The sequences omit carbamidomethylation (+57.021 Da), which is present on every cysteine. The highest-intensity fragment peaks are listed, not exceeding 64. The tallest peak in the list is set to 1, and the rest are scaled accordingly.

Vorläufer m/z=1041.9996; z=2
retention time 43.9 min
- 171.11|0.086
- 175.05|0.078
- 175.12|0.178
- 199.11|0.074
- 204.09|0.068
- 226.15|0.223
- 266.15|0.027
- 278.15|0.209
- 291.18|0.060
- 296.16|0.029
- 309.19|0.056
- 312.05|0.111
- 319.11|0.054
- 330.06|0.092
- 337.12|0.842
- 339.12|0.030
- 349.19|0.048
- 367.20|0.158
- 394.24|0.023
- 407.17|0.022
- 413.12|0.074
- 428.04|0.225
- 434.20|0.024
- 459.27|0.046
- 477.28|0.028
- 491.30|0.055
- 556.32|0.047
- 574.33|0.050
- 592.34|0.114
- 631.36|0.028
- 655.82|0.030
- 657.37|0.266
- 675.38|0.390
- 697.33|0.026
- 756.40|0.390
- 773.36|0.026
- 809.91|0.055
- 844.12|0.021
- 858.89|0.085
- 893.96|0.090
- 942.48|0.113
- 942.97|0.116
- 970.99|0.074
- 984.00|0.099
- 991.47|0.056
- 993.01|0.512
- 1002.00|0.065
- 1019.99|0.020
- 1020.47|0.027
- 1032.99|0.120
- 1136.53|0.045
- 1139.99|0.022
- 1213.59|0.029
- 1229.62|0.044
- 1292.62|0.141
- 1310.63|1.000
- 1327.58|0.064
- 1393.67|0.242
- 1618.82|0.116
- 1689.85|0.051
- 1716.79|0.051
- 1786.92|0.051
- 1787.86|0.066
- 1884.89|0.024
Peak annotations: 175.12 = y1 | 434.20 = y4 | 756.40 = y7 | 1213.59 = y12 | 1310.63 = y13 | 655.82 = y13 2+ | 1716.79 = y16 | 858.89 = y16 2+ | 1787.86 = y17 | 1884.89 = y18 | 991.47 = y19 2+ | 199.11 = b2 | 296.16 = b3 | 367.20 = b4 | 592.34 = b6 | 773.36 = b7 | 1327.58 = b13 | 1292.62 = y13-H2O | 1393.67 = y14-H3PO4 | 697.33 = y14-H3PO4 2+ | 1618.82 = y16-H3PO4 | 809.91 = y16-H3PO4 2+ | 1689.85 = y17-H3PO4 | 1786.92 = y18-H3PO4 | 893.96 = y18-H3PO4 2+ | 278.15 = b3-H2O | 349.19 = b4-H2O | 574.33 = b6-H2O | 675.38 = b7-H3PO4 | 1229.62 = b13-H3PO4 | 171.11 = a2 | 993.01 = prec-H3PO4 2+ | 1032.99 = prec-H2O 2+ | 226.15 = internal PK | 266.15 = internal PPA | 394.24 = internal PAPK | 407.17 = internal PKT[Phospho] | 491.30 = internal PPAPK
Top candidate: TPPAPKT[Phospho]PPSSGEPPKSGDR (very strong)
Mods: phosphorylation on T7 | Precursor error: +3.0 ppm | Explained intensity: 65% | Cleavages seen: 10 of 19 | Neutral mass: 2081.985 Da

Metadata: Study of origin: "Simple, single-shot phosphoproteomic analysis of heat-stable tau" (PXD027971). The study's record names Macaca mulatta and Rattus norvegicus. Conditions of this sample: material: dorsolateral prefrontal cortex; time: 7 years of age; age group: young; extract: heat-stable fraction, TiO2 phosphopeptide enrichment. Digestion was done with trypsin. Instrument | Q Exactive.